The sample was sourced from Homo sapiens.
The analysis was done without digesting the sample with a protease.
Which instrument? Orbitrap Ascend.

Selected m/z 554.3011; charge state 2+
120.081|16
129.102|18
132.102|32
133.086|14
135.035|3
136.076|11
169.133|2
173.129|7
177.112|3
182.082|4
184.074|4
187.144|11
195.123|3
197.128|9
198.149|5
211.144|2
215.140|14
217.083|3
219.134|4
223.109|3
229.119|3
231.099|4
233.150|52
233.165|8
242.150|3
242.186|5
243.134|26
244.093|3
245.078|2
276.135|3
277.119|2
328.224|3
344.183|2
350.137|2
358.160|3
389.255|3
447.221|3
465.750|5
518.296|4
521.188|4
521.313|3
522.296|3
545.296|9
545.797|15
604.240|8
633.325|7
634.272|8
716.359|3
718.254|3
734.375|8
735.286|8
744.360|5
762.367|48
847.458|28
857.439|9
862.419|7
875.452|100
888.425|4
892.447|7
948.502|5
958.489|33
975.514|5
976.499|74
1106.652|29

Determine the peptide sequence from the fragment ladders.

The 2+ precursor at m/z 554.3011 corresponds to a neutral mass of 1106.588 Da.

b-ion ladder, read starting at the N-terminus, from a single proton (1.007):
b2 242.186: +241.179 = possibly K + L/I
b3 389.255: +147.069 = F
b4 518.296: +129.041 = E
b5 633.325: +115.029 = D
b6 762.367: +129.042 = E
b7 875.452: +113.085 = L/I
b8 976.499: +101.047 = T
What remains between the final b ion and the whole peptide (MH+, less water)? 113.09 = L/I

What the steps support is [241.179 Da]FEDELTL; they leave the rest open. Leu and Ile weigh the same, so both are written L.

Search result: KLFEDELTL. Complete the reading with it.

Gap 241.179 -> KL (241.179)
Peptide mass: 1106.586 Da (calculated).

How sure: secure
Annotation:
| m/z | ion |
|---|---|
| 120.081 | imm F |
| 132.102 | y1 |
| 215.140 | y2-H2O |
| 217.083 | int ED-CO |
| 233.150 | y2 |
| 242.186 | b2 |
| 243.134 | int EL |
| 245.078 | int ED |
| 277.119 | int FE |
| 328.224 | y3-H2O |
| 344.183 | int ELT |
| 358.160 | int DEL |
| 389.255 | b3 |
| 518.296 | b4 |
| 521.188 | int FEDE |
| 545.296 | precursor-H2O²⁺ |
| 633.325 | b5 |
| 734.375 | a6 |
| 744.360 | b6-H2O |
| 762.367 | b6 |
| 847.458 | a7 |
| 857.439 | b7-H2O |
| 875.452 | b7 |
| 948.502 | a8 |
| 958.489 | b8-H2O |
| 976.499 | b8 |